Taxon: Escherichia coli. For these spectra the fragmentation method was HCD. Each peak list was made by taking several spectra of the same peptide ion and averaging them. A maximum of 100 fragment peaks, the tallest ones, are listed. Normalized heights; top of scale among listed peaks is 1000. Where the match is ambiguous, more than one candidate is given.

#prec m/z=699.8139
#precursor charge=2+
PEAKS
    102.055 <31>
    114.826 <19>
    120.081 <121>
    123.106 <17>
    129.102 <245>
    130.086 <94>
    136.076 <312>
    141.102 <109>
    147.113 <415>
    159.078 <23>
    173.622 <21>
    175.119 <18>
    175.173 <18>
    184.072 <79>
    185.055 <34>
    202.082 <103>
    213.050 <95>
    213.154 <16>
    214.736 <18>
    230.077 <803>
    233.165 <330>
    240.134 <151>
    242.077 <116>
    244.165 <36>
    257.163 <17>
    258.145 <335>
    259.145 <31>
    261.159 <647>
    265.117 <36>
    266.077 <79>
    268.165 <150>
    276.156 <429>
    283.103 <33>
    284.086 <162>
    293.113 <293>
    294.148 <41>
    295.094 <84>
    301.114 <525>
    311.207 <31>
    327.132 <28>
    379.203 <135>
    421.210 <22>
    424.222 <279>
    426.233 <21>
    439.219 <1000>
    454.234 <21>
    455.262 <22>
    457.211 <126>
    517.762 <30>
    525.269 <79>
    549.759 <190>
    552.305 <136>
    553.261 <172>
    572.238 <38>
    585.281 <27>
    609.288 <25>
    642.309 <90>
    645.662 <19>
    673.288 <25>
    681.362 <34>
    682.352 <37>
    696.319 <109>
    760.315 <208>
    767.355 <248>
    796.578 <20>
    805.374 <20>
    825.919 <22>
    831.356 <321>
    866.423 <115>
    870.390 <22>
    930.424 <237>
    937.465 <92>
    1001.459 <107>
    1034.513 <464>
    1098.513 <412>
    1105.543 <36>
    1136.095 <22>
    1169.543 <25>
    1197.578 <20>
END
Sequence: NDAPAVASTDYM(+15.99)K (firm, 99%)
Modified residues: oxidation on M12
Formula: C58H91N15O23S
Calculated monoisotopic mass: 1397.6133 Da
Protein's organism: Escherichia coli
Residues the ladder does not order: N1-D2
Annotation:
mz,ion
129.102,y1-H2O
130.086,y1-NH3
136.076,Imm-Y
147.113,y1
202.082,a2
213.050,b2-NH3
230.077,b2
240.134,int APA
258.145,int VAS
259.145,int VAS isotope
268.165,int PAV
283.103,b3-H2O
284.086,b3-NH3
294.148,y2
301.114,b3
426.233,int PAVAS
457.211,y3
517.762,y10-CH4SO++
549.759,y10++
572.238,y4
585.281,y11++
609.288,y5-CH4SO
673.288,y5
696.319,y6-CH4SO
760.315,y6
767.355,y7-CH4SO
831.356,y7
866.423,y8-CH4SO
930.424,y8
937.465,y9-CH4SO
1001.459,y9
1034.513,y10-CH4SO
1098.513,y10
1105.543,y11-CH4SO
1169.543,y11